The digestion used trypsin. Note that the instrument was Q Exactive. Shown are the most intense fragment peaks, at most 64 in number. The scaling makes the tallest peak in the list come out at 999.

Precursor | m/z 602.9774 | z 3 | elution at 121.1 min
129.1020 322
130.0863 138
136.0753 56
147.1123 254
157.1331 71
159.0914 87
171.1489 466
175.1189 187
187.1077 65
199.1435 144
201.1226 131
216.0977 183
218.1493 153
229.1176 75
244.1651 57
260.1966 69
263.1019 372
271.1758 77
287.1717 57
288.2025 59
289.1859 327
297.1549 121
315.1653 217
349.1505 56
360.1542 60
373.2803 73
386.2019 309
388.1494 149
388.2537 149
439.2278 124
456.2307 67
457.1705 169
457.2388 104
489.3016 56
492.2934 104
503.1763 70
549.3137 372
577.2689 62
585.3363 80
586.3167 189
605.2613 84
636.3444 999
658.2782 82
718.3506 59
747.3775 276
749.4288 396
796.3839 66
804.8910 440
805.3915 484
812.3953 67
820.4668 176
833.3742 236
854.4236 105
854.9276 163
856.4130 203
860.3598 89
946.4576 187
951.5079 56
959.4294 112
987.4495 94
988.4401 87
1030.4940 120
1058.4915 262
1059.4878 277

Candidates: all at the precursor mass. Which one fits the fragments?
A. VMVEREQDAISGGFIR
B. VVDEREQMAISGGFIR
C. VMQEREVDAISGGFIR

(B)

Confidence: 99%
Fragment assignments: y1 +R (175.1189), y2 +I (288.2025), y4 +GF (492.2934), y5 +G (549.3137), y6 +S (636.3444), y7 +I (749.4288), y8 +A (820.4668), y9 +M (951.5079), y13++ (747.3775), y14++ +D (804.8910), y15++ +V (854.4236), b2 +VV (199.1435), b7 (856.4130), b8 +M (987.4495), b9 +A (1058.4915), y2-NH3 (271.1758), y14-NH3++ (796.3839), a2 (171.1489), a9 (1030.4940), int. IS (201.1226), int. ISGG (315.1653), int. SGGF (349.1505), y14++ isotope (805.3915), y15++ isotope (854.9276), b9 isotope (1059.4878)